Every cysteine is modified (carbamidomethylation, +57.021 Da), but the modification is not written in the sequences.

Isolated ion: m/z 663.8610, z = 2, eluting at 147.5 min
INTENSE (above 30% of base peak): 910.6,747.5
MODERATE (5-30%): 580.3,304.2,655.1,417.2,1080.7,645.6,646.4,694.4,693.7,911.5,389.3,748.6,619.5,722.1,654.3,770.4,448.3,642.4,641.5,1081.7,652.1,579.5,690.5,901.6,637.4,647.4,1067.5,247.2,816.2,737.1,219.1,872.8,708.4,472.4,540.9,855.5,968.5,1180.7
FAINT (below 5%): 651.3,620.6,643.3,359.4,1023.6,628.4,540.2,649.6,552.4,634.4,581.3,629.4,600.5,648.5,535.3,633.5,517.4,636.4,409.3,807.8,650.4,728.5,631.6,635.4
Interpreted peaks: y3 +VLK (359.4); y4 +I (472.4); y5 +F (619.5); y6 +A (690.5); y7 +G (747.5); y8 +Y (910.6); y9 +L (1023.6); y10 +G (1080.7); y10(2+) (540.9); b2 +DM (247.2); b3 +G (304.2); b4 +L (417.2); b5 +Y (580.3); b6 +G (637.4); b7 +A (708.4); b8 +F (855.5); b9 +I (968.5); b10 +V (1067.5); b11 +L (1180.7); a2 (219.1); a4 (389.3); a5 (552.4); parent-H2O(2+) (655.1); b5 13C (581.3); y5 13C (620.6); y7 13C (748.6); y8 13C (911.5); y10 13C (1081.7)
ID: DMGLYGAFIVLK
Reliability: 0.99
Not ruled out: none found
Error: +1.6 ppm; Bond coverage: 10 of 11; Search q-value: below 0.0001; Measured neutral mass: 1325.707 Da; Residues the ladder does not order: D1-M2

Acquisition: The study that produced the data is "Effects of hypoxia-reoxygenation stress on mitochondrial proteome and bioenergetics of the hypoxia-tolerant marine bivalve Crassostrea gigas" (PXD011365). Sample from Magallana gigas. Recorded for this sample: material: gill mitochondria; extract: phosphoprotein-enriched mitochondrial proteins. For digestion, trypsin was used. Precursors were fragmented using CID. Expect fragment mass errors of up to 0.5 m/z.